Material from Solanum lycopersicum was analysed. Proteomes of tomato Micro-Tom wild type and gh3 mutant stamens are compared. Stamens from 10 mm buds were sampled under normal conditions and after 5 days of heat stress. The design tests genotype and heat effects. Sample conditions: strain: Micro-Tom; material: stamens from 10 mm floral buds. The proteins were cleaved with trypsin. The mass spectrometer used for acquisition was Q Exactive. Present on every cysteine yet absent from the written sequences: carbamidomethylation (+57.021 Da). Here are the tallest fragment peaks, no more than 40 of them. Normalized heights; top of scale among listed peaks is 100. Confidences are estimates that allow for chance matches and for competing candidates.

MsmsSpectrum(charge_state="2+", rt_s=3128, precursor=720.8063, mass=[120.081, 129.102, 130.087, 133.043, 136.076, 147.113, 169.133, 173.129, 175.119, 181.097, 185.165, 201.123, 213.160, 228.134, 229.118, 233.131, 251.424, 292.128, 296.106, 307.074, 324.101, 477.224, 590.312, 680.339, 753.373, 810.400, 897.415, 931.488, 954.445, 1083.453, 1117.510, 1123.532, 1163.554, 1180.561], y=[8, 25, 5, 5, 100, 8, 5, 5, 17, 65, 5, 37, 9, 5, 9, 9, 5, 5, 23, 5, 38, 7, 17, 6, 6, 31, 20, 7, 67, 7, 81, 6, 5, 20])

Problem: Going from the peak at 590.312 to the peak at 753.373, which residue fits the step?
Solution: For a gap of 163.061, the match is tyrosine (Y), with residue mass 163.063.

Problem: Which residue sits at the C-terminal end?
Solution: R, that is, arginine.

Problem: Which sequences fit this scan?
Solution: YCYGSGYLACAR
Probability correct: 99%

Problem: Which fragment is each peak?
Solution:
mz,ion
175.119,y1
477.224,y4
590.312,y5
753.373,y6
810.400,y7
897.415,y8
954.445,y9
1117.510,y10
324.101,b2
296.106,a2
133.043,Imm-C(cam)
136.076,Imm-Y

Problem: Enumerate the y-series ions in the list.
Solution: y1, y4, y5, y6, y7, y8, y9 and y10.

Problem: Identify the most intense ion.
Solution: m/z 136.076: Imm-Y, the immonium ion of tyrosine.